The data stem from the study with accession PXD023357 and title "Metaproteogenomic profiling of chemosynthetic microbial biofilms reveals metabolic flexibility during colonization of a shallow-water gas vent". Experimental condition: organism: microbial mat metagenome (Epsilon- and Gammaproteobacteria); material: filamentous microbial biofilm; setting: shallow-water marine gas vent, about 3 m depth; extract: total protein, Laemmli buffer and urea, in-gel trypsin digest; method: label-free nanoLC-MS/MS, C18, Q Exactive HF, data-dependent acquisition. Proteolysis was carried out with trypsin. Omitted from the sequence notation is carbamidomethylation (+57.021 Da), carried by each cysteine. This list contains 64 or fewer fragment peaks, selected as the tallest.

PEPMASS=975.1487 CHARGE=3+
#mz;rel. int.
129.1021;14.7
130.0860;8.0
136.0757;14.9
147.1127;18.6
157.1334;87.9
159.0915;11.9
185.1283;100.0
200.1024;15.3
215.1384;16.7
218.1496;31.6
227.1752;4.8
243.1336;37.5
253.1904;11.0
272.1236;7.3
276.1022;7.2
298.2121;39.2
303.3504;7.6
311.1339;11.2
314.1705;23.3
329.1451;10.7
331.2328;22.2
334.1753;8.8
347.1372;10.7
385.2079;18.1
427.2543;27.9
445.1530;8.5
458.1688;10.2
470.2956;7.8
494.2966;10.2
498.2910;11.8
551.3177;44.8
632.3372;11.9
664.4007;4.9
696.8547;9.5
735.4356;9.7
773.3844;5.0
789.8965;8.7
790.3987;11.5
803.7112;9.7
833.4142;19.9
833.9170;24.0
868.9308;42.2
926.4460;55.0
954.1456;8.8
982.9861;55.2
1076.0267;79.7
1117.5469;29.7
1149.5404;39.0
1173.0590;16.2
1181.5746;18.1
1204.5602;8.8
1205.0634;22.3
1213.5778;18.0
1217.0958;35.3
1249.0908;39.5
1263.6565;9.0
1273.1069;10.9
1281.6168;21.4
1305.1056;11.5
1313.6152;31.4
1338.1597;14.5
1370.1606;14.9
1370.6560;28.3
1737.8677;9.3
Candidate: AIIEAQM[Oxidation]WLDASWENREEAIGYLAK [high]
Chemical formula: C131H199N33O41S | Theoretical neutral mass: 2922.4222 Da | Intensity explained: 92%
Ion assignments:
y1-H2O: 129.1021
y1-NH3: 130.0860
imm Y: 136.0757
y1: 147.1127
a2: 157.1334
imm W: 159.0915
b2: 185.1283
internal AQ: 200.1024
internal IE-CO: 215.1384
y2: 218.1496
internal II: 227.1752
internal IE: 243.1336
internal QM[Oxidation]: 276.1022
b3: 298.2121
internal EAQ-H2O: 311.1339
internal IEA: 314.1705
internal EAQ: 329.1451
y3: 331.2328
internal IGY: 334.1753
internal AQM[Oxidation]: 347.1372
b4: 427.2543
a5: 470.2956
y4: 494.2966
b5: 498.2910
y5: 551.3177
y11^2: 632.3372
y6: 664.4007
y12^2: 696.8547
y7: 735.4356
b7: 773.3844
y13^2: 789.8965
y13^2 iso1: 790.3987
y14^2: 833.4142
y14^2 iso1: 833.9170
y15^2: 868.9308
y16^2: 926.4460
y17^2: 982.9861
y18^2: 1076.0267
y19-CH4SO^2: 1117.5469
y19^2: 1149.5404
y20-CH4SO^2: 1181.5746
y20-H2O^2: 1204.5602
y20-NH3^2: 1205.0634
y20^2: 1213.5778
y21-CH4SO^2: 1217.0958
y21^2: 1249.0908
y11: 1263.6565
y22-CH4SO^2: 1281.6168
y22-NH3^2: 1305.1056
y22^2: 1313.6152
y23-CH4SO^2: 1338.1597
y23^2: 1370.1606
y23^2 iso1: 1370.6560